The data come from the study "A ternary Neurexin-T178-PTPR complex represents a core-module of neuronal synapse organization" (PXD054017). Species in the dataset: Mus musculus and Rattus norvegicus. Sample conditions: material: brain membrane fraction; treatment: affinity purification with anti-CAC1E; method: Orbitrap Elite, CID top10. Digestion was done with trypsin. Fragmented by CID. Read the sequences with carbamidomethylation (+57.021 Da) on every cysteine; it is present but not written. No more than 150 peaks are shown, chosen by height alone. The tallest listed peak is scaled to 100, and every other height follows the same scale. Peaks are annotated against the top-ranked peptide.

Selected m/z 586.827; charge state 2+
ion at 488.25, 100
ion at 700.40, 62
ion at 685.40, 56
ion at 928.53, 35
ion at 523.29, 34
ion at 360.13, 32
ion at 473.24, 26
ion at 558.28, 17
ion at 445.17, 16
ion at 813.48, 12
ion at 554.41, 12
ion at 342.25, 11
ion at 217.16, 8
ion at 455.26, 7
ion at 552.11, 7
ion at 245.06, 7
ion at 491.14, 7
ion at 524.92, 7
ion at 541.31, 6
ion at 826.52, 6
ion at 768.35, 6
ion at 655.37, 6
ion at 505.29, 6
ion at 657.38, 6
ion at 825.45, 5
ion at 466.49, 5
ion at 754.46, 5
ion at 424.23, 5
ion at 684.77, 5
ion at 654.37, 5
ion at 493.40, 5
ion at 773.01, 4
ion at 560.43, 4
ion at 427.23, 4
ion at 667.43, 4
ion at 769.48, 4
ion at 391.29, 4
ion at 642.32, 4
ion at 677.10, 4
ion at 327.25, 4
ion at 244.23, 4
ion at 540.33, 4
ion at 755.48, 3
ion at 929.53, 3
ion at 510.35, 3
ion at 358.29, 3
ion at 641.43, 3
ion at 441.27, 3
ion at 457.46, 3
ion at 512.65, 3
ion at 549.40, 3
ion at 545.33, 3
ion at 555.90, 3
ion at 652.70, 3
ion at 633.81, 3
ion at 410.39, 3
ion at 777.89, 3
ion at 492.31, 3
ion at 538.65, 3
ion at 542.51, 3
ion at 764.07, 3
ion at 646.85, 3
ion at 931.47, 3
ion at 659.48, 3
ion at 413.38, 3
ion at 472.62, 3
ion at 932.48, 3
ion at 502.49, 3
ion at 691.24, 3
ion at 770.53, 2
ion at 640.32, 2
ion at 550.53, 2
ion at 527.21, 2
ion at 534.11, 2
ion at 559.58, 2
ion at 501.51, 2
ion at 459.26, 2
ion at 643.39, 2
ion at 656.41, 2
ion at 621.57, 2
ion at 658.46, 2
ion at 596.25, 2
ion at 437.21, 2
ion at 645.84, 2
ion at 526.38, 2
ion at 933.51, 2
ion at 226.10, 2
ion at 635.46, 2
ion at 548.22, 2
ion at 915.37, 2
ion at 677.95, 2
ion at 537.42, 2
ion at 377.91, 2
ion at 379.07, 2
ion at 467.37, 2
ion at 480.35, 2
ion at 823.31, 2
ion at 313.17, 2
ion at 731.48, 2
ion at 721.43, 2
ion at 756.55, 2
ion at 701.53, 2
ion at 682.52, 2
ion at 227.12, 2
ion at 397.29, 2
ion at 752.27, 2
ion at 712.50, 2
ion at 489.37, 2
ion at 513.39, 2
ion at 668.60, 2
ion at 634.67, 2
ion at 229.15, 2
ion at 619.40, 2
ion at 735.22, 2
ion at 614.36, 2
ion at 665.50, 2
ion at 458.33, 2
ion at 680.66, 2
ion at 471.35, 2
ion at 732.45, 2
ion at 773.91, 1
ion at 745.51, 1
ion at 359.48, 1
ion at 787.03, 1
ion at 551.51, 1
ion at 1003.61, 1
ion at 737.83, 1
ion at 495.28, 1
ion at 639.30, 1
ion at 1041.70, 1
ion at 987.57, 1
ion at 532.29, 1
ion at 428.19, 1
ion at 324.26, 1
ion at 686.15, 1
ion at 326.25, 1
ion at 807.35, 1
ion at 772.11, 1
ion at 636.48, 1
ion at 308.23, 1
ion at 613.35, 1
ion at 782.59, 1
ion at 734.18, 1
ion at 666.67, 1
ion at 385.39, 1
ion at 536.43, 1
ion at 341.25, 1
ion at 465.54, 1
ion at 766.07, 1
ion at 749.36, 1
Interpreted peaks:
227.12 b2-H2O
326.25 int LLV
441.27 int DLLV
473.24 b4
488.25 y4
685.40 b6
700.40 y6
813.48 y7
928.53 y8
929.53 y8 iso1
Peptide: MLDLLVPM(ox)PK
Confidence: 0.90
PTMs: oxidation on M8
Formula: C53H93N11O14S2
Share of listed intensity explained: 38%
Cleavages seen: 4 of 9
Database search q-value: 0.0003
Order not shown by the fragments: M1-L2, L5-V6, P7-K10